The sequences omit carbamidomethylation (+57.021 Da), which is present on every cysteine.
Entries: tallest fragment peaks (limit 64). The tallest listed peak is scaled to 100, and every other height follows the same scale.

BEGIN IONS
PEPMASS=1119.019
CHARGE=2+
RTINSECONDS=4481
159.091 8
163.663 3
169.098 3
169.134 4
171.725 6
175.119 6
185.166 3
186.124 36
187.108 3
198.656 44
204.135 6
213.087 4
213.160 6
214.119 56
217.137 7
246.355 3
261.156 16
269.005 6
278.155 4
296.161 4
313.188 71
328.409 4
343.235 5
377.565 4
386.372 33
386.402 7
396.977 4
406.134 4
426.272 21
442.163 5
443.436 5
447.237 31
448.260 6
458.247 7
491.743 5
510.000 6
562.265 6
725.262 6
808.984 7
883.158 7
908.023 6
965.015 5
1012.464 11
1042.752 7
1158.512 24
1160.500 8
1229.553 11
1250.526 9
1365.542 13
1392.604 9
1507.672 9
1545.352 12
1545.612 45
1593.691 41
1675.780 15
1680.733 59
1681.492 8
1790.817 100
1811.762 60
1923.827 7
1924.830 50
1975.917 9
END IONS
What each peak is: 204.135 [y2 +GK], 261.156 [y3 +G], 447.237 [y4 +W], 562.265 [y5 +D], 1158.512 [y11], 1229.553 [y12 +A], 1392.604 [y13 +Y], 1593.691 [y15 +SN], 1680.733 [y16 +S], 1811.762 [y17 +M], 1924.830 [y18 +L], 1012.464 [y19++ +V], 214.119 [b2 +NV], 313.188 [b3 +V], 426.272 [b4 +L], 1675.780 [b16], 1790.817 [b17 +D], 187.108 [y2-NH3], 296.161 [b3-NH3], 186.124 [a2], 185.166 [internal VL-CO], 213.160 [internal VL], 159.091 [Imm-W]
Assignment: NVVLMSSNYAFGALADDWGGK and a sodium ion in place of a proton (+21.982 Da), position not fixed by the fragments (prob. 90%)
Neutral mass: 2236.023 Da

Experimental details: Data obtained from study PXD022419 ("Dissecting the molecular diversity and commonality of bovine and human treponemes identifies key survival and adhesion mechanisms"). Experimental condition: organism: Treponema phagedenis; material: cell pellet. The enzyme used for digestion was trypsin. Analysis was carried out on Q Exactive.